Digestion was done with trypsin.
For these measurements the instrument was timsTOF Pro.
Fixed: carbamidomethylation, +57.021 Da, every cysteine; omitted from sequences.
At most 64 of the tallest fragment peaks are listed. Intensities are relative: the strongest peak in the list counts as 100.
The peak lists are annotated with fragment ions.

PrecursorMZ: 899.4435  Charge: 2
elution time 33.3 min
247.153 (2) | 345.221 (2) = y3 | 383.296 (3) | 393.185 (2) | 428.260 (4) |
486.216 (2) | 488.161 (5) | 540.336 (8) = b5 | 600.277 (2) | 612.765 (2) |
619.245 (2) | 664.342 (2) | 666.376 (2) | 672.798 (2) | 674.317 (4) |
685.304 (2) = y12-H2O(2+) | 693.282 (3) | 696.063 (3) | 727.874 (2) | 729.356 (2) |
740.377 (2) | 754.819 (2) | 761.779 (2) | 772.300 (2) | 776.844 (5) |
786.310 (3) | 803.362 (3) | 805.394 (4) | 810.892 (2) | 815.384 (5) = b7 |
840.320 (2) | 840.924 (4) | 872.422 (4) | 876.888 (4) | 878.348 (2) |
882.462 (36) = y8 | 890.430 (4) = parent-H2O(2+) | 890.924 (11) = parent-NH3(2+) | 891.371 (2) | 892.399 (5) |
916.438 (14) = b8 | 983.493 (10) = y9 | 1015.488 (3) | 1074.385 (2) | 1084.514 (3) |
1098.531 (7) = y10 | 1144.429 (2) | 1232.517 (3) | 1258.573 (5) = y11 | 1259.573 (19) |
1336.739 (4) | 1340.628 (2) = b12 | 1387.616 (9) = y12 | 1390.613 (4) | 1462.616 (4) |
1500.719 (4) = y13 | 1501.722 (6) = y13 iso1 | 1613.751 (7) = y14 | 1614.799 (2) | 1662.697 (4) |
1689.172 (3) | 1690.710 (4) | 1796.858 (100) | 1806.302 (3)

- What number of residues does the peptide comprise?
  It contains 16 residues.

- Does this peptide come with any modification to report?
  No, none to report.

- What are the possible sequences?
  IAILECDTPPDDLVAR
Match probability: 99%
Other possibilities: n/a

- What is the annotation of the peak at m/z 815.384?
  The identity of the m/z 815.384 peak is b7: the first 7 residues (IAILECD), charge 1+.

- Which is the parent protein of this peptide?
  Glutamine amidotransferase domain-containing protein (PDIGIT_LOCUS1819, A0A9W4U5L2), residues 7 to 22.

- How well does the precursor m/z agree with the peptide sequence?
  Compared with the calculated m/z (899.4562), the error amounts to -14.1 ppm.